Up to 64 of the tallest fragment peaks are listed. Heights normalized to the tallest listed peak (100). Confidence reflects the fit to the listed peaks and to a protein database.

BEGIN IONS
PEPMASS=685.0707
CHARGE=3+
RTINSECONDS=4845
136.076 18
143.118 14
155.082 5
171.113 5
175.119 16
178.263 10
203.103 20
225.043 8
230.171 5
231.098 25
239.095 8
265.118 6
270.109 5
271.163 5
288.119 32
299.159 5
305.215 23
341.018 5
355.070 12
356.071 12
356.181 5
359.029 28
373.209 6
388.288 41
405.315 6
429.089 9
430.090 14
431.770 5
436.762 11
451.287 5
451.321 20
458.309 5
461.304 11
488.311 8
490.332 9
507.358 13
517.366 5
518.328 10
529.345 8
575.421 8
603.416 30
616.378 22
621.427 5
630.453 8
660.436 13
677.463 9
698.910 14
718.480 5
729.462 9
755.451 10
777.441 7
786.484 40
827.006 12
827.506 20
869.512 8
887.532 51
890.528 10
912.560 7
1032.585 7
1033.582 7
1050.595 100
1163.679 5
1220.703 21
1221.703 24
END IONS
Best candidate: TEGLK[TMTpro]GIYTGLSAGLLR
Certainty: very strong
PTMs: a TMTpro tag on K5
Calculated mass: 2052.1904 Da
Precursor error: -0.1 ppm
Taxon: Mus musculus
Neutral mass: 2052.190 Da
Labelled peaks: y10 at 1050.595, y9 at 887.532, y8 at 786.484, b3 at 288.119, int. GLK[TMTpro] at 603.416, b2 at 231.098, y12 isotope at 1221.703, tag ion at 305.215, y6 at 616.378, y12 at 1220.703, a2 at 203.103, y13++ isotope at 827.506, imm. Y at 136.076, y1 at 175.119, int. GL-CO at 143.118, int. GLK[TMTpro]G at 660.436, y13++ at 827.006, b6-H2O++ at 436.762, b6 at 890.528, int. K[TMTpro]G at 490.332, y7 at 729.462, y5 at 529.345, y10-H2O isotope at 1033.582, y10-H2O at 1032.585, int. YT at 265.118, y4 at 458.309, y11 at 1163.679, b3-H2O at 270.109, int. GL at 171.113

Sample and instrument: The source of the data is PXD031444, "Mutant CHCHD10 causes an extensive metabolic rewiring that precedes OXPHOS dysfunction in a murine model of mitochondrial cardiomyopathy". Organism of origin: Mus musculus. The sample: material: heart. The protease here was trypsin. Peptides were fragmented with HCD and the spectra were recorded on Orbitrap Fusion Lumos.